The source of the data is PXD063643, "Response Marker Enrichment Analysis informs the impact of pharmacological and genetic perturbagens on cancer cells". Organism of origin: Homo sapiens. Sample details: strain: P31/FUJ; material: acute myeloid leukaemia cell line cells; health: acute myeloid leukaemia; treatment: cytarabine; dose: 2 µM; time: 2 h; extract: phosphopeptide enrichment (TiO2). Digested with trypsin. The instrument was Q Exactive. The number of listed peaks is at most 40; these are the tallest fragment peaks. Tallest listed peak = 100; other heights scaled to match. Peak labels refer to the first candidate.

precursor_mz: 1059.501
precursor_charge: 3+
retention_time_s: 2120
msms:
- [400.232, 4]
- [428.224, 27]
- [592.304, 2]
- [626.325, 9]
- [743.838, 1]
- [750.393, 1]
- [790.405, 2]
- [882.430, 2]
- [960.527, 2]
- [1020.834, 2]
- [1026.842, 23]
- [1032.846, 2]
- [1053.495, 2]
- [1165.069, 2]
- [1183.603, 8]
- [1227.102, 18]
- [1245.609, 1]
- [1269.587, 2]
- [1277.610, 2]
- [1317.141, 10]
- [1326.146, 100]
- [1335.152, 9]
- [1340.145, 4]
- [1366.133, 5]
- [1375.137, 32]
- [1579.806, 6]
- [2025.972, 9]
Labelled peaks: y3 +PQR (400.232); y5 +PE (626.325); y24 2+ (1375.137); b4 (428.224); b7 +PPQ (750.393); b9 +PL (960.527); y13-H2O 2+ (743.838); y16-H3PO4 2+ (882.430); y21-H3PO4 2+ (1165.069); y22-NH3 2+ (1269.587); y23-H3PO4 2+ (1277.610); y24-H3PO4 2+ (1326.146); y24-H2O 2+ (1366.133); b23-H3PO4 2+ (1227.102); b25-H3PO4 2+ (1340.145); p-H3PO4 3+ (1026.842); p-H2O 3+ (1053.495)
Hits:
#1 RVGDPPQPLPEEPMEVQGAERAS[Phospho]PEPQR, probable
Mods: phosphorylation on S23; Share of listed intensity explained: 82%; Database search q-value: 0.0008; Organism: Homo sapiens; Neutral mass: 3175.481 Da